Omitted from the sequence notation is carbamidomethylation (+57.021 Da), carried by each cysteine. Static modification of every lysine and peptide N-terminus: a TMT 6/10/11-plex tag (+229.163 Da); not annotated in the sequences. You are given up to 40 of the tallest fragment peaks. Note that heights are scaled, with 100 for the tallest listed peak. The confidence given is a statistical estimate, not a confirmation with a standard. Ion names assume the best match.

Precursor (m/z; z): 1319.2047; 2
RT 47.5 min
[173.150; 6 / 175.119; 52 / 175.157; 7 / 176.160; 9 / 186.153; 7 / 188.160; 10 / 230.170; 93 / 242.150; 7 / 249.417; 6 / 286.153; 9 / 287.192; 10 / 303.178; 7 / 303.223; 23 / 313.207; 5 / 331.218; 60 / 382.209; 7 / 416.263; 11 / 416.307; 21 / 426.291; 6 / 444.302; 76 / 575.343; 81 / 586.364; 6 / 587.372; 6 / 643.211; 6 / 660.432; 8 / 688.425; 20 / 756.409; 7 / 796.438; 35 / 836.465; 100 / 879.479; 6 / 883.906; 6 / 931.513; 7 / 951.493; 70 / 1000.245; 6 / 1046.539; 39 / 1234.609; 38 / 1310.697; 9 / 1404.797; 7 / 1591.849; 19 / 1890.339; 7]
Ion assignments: 175.119 y1; 230.170 whole tag; 242.150 LQ internal; 286.153 y2-NH3; 303.178 y2; 303.223 a1; 331.218 b1; 416.263 y3; 416.307 a2; 426.291 b2-H2O; 444.302 b2; 575.343 b3; 586.364 y5; 660.432 a4; 688.425 b4; 796.438 y12++; 836.465 y7; 931.513 b6; 951.493 y8; 1046.539 b7; 1234.609 y11; 1310.697 precursor-NH3++
Match: TLMLNEDKPADDYSAVLQR 0.99
Modifications: only the fixed ones
Calculated monoisotopic mass: 2636.3885 Da
Precursor mass error: +2.4 ppm
Intensity explained: 85%
Backbone bonds with an ion: 13 of 18
From protein: Sarcalumenin (Srl, Q7TQ48)
Location: 40-58
Order not fixed by the main ion series: N5-E6, P9-D11, Y13-S14, A15-V16

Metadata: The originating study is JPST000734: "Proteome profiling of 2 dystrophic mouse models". Organism(s): Mus musculus. Conditions of this sample: strain: C57BL/6 background; material: tibialis anterior muscle; health: mixed: healthy and Duchenne muscular dystrophy models; time: 80 weeks of age; multiplexed genotypes: wild type, mdx, mdx52 (3 mice each); fraction: IEF fraction 31. The protease here was trypsin. Spectra were recorded on Q Exactive using HCD fragmentation.